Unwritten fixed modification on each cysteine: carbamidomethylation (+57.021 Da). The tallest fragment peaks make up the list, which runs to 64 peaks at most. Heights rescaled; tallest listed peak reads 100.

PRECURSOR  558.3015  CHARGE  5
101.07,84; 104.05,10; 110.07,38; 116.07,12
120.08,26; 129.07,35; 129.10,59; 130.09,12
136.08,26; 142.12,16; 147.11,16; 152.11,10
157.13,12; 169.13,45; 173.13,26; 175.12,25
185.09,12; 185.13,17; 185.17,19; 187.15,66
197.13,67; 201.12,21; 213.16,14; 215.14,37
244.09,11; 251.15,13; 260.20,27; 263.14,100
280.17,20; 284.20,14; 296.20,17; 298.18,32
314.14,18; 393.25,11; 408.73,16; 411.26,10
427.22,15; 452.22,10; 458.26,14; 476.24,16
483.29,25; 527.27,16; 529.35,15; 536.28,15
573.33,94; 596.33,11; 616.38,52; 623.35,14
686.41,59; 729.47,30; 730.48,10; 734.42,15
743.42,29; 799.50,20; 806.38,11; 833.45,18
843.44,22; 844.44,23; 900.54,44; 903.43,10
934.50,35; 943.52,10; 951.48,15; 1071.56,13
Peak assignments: 147.11 is y1 +K; 833.45 is y8; 934.50 is y9 +T; 1071.56 is y10 +H; 536.28 is y10²⁺; 734.42 is y14²⁺; 129.07 is b2 +GA; 129.10 is y1-H2O; 130.09 is y1-NH3; 527.27 is y10-H2O²⁺; 101.07 is a2; 110.07 is immonium H
ID: GAQPVLKPDADDIALVLHTSGTTSRPK (uncertain, 60%)

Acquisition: Sample from Neurospora crassa. Sample details: strain: FGSC 2489; genotype: wild type; medium: Vogel's salts, pre-grown on 2% sucrose; treatment: D-xylose; dose: 2 mM; time: 2 minute. Protease used: trypsin. Instrument: Q Exactive.